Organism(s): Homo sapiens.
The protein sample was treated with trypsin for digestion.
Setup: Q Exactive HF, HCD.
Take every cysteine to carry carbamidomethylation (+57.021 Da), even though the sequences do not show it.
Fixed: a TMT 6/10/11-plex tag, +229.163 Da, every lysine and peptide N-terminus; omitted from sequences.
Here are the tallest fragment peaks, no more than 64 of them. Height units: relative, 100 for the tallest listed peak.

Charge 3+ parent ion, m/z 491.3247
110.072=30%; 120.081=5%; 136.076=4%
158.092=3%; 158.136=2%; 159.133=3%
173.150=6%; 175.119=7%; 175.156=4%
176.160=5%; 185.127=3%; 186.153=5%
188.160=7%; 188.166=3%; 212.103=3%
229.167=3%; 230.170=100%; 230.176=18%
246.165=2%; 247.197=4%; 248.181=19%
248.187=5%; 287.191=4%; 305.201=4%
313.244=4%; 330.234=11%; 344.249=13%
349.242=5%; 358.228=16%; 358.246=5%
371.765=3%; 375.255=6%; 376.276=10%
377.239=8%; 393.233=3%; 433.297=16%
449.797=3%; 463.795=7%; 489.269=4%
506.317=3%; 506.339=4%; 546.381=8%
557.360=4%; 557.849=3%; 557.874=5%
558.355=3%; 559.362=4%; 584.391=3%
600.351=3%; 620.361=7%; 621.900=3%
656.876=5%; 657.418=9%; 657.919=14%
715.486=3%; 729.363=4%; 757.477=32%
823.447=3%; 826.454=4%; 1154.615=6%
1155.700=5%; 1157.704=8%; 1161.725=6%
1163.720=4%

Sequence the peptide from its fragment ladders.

Given a precursor m/z of 491.3247 and a charge of 3+, the neutral mass equals 1470.952 Da.

The y-ion series, read from the C-terminus, with a start of 19.018 (water plus a proton):
y1 376.276: +357.258 = K(+229.16)
y2 433.297: +57.021 = G
y3 546.381: +113.084 = L/I
y5 757.477: +211.096 = maybe N + P; order not shown
Remaining mass between the last y ion and MH+: 714.48 = maybe K(+229.16) + Q, after taking off the terminal +229.16; order not shown

Stepping through the b ions from the N-terminus, beginning from a proton (1.007):
b1 358.228: +357.221 = Q with the terminal +229.16
b2 715.486: +357.258 = K(+229.16)

What the steps support is QK{211.096}LGK; they leave the rest open. L stands for leucine or isoleucine, which have the same mass.

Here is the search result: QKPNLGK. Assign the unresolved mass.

211.096: PN, 211.096 by calculation
Its calculated mass is 1470.949 Da, and the precursor gives 1470.952.

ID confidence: highly likely
Ion assignments: whole tag = 230.170 | a1 = 330.234 | b2-H2O++ = 349.242 | b1 = 358.228 | b2++ = 358.246 | y1 = 376.276 | y2 = 433.297 | b4++ = 463.795 | y3 = 546.381 | y6++ = 557.874 | b2 = 715.486 | y5 = 757.477